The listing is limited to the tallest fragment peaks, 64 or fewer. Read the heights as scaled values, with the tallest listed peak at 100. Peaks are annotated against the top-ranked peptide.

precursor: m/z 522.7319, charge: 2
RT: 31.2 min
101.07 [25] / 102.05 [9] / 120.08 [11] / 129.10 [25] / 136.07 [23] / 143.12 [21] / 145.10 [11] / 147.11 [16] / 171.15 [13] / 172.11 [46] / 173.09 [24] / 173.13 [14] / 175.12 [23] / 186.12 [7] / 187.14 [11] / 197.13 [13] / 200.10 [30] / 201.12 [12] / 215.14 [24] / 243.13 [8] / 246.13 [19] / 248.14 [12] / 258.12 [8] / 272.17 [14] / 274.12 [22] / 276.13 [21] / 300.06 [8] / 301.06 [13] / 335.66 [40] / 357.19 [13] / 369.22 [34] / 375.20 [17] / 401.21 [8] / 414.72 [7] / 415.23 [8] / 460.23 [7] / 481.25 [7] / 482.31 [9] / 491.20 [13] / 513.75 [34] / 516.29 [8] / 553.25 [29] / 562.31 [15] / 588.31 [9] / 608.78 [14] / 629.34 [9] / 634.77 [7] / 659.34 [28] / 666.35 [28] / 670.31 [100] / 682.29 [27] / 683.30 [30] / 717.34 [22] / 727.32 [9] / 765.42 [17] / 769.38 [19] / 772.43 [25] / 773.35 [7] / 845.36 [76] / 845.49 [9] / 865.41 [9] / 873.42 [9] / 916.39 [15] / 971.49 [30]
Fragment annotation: 845.36 y6; 172.11 a2; 200.10 b2; 553.25 y4; 682.29 y5; 101.07 a1; 175.12 y1; 136.07 Y immonium; 916.39 y7; 120.08 F immonium; 102.05 E immonium
Candidates:
1) [+57.0215]-AAYEAFC[+57.0215]R | 85%
PTMs: carbamidomethylation on the N-terminus and carbamidomethylation on C7
Formula: C45H65N13O14S
Mass error: -0.2 ppm
Matched intensity: 25%
Bond coverage: 5 of 7
From protein: Succinate-semialdehyde dehydrogenase, mitochondrial (ALDH5A1, P51649)
Organism: Homo sapiens

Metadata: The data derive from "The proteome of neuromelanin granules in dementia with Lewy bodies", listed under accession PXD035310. Taxon: Homo sapiens. The digesting enzyme was trypsin. Instrument: Orbitrap Fusion Lumos (fragmentation by HCD).